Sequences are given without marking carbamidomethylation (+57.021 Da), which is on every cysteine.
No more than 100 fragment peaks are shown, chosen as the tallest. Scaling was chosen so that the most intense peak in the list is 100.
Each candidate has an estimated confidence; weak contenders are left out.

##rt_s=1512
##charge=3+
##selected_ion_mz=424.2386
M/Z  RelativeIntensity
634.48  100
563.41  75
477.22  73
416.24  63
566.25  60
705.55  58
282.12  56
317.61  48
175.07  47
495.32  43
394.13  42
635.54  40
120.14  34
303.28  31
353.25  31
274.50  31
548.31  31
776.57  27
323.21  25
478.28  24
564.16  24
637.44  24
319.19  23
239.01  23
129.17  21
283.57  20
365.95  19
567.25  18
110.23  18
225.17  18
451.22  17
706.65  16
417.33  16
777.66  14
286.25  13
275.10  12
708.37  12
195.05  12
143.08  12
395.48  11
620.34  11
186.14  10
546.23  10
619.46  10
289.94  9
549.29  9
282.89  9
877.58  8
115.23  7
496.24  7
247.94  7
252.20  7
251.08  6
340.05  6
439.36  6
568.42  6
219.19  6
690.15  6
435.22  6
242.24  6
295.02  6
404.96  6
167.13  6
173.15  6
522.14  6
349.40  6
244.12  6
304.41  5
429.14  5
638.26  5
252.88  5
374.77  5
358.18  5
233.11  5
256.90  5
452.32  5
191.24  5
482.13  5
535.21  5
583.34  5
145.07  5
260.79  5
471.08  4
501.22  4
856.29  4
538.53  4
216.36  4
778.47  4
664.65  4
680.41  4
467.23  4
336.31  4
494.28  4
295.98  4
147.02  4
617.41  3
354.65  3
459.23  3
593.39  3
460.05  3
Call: HGGAATAAAFLKR
Probability: 0.99
Modified residues: none; Precursor error: -0.2 ppm; Matched intensity: 56%; Bonds covered: 11 of 12; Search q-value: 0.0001; From protein: Probable cytosol aminopeptidase (pepA, A9VXD6); Measured neutral mass: 1269.694 Da; Order not shown by the fragments: H1-G2
Interpreted peaks: 110.23 [imm H] | 120.14 [imm F] | 167.13 [a2+] | 175.07 [y1+] | 195.05 [b2+] | 252.20 [b3+] | 283.57 [b7++] | 286.25 [y2-NH3+] | 303.28 [y2+] | 319.19 [b8++] | 323.21 [b4+] | 353.25 [y6++] | 394.13 [b5+] | 416.24 [y3+] | 417.33 [y3+ iso1] | 439.36 [y8++] | 495.32 [b6+] | 496.24 [b6+ iso1] | 563.41 [y4+] | 566.25 [b7+] | 567.25 [b7+ iso1] | 617.41 [y5-NH3+] | 634.48 [y5+] | 635.54 [y5+ iso1] | 637.44 [b8+] | 638.26 [b8+ iso1] | 705.55 [y6+] | 706.65 [y6+ iso1] | 708.37 [b9+] | 776.57 [y7+] | 777.66 [y7+ iso1] | 877.58 [y8+]

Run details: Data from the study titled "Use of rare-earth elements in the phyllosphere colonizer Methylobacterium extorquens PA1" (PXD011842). The sample was prepared from Methylorubrum extorquens PA1. Sample conditions: strain: PA1; material: bacterial cells. The proteins underwent trypsin digestion. MS/MS on Orbitrap Fusion, fragmentation by HCD. The fragment scans are low resolution (about ±0.5 m/z).